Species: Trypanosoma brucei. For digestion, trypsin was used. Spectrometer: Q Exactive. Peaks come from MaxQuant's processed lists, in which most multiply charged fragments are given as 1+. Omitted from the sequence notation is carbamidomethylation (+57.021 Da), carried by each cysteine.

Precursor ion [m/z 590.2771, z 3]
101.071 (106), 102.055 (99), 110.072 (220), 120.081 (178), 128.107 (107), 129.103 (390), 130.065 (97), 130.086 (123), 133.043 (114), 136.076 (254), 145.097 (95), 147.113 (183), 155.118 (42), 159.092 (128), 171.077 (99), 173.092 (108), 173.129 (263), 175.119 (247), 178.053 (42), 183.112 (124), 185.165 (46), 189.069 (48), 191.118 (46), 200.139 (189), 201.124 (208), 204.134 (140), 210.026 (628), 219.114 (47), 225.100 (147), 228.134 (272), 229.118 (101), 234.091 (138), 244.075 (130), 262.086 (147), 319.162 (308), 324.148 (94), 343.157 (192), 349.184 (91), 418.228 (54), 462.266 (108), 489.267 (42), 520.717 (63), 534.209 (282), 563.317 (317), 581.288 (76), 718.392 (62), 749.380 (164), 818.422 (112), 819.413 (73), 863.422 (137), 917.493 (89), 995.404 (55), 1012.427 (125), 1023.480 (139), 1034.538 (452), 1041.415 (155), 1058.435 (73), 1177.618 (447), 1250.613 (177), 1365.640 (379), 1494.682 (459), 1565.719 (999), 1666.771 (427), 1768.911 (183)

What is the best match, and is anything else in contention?
SHDGHIVCNWTLSSR (confidence 99%)

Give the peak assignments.
110.07: H immonium
133.04: C(cam) immonium
159.09: W immonium
175.12: y1
225.10: b2
324.15: b6++
349.18: y3
462.27: y4
534.21: b5
563.32: y5
749.38: y6
863.42: y7
1023.48: y8